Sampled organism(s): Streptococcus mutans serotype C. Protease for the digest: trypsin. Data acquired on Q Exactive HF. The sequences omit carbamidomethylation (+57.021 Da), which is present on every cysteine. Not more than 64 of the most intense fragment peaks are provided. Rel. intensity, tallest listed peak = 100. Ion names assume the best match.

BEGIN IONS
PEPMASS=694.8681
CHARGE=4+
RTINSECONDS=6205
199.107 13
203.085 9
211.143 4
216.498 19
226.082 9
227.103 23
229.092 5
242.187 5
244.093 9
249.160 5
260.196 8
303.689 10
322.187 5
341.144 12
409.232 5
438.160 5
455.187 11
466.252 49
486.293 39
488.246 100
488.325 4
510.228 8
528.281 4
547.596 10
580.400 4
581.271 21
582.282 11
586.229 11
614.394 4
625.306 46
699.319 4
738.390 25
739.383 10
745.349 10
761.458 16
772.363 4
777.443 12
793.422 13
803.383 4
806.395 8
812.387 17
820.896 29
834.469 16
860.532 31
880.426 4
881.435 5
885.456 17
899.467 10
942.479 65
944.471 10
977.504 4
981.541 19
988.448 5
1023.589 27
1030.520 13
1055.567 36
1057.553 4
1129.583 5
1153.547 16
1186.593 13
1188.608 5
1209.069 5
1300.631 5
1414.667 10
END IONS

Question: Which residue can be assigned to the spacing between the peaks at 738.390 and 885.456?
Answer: Subtraction gives 147.066, which matches the residue mass of phenylalanine (F) (147.068).

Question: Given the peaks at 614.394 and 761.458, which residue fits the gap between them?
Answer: The spacing of 147.064 matches phenylalanine (F), whose residue mass is 147.068.

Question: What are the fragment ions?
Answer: internal PE-CO = 199.11 | internal LP = 211.14 | internal EN-H2O = 226.08 | internal PE = 227.10 | internal NN = 229.09 | b2 = 242.19 | internal EN = 244.09 | internal PEN = 341.14 | internal PENN = 455.19 | y4 = 488.25 | y9++ = 528.28 | y14+++ = 547.60 | internal PENNM = 586.23 | b6 = 614.39 | y5 = 625.31 | y6 = 738.39 | b7 = 761.46 | y13++ = 772.36 | y14-NH3++ = 812.39 | y14++ = 820.90 | b8 = 860.53 | y7 = 885.46 | y8 = 942.48 | b9 = 1023.59 | y9 = 1055.57 | y10 = 1186.59 | y11 = 1300.63 | y12 = 1414.67

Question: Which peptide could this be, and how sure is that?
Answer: LKLTGTFVYLPENNMLGFIHPSER
Confidence: 99%
Other possibilities: none in contention

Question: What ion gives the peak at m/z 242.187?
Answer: What appears at m/z 242.187 is b2, namely the first 2 residues (LK), charge 1+.

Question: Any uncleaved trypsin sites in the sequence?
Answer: Number missed: 1, directly after K2.

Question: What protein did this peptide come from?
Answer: S1 RNA-binding domain-containing protein (IGS65_000640, A0AAX1K3U7), residues 162 to 185.